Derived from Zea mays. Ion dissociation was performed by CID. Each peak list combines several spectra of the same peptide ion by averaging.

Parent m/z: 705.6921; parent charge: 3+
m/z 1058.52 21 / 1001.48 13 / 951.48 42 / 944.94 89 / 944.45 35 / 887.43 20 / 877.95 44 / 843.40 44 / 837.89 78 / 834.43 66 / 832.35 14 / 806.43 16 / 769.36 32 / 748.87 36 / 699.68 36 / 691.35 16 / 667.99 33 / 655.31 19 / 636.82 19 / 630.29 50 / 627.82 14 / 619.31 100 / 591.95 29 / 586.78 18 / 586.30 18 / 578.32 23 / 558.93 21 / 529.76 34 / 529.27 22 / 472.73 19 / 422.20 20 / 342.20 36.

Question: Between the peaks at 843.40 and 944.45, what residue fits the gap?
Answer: The peaks are 101.05 apart, matching threonine (T) with residue mass 101.05.

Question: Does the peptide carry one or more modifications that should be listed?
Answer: Nope.

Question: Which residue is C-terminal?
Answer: Arginine, R.

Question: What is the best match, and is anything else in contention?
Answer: LIDVHEVHDITHSPFAER [0.99]

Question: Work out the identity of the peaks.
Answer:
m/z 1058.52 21 b9 / 1001.48 13 y17^2 / 951.48 42 n/a / 944.94 89 y16^2 / 944.45 35 y8 / 887.43 20 y15^2 / 877.95 44 n/a / 843.40 44 y7 / 837.89 78 y14^2 / 834.43 66 n/a / 832.35 14 n/a / 806.43 16 b7 / 769.36 32 y13^2 / 748.87 36 b13^2 / 699.68 36 precursor-H2O^3 / 691.35 16 n/a / 667.99 33 y17^3 / 655.31 19 y11^2 / 636.82 19 b11^2 / 630.29 50 y16^3 / 627.82 14 b11-H2O^2 / 619.31 100 y5 / 591.95 29 y15^3 / 586.78 18 y10^2 / 586.30 18 b10^2 / 578.32 23 b5 / 558.93 21 n/a / 529.76 34 b9^2 / 529.27 22 y9^2 / 472.73 19 y8^2 / 422.20 20 y7^2 / 342.20 36 b3.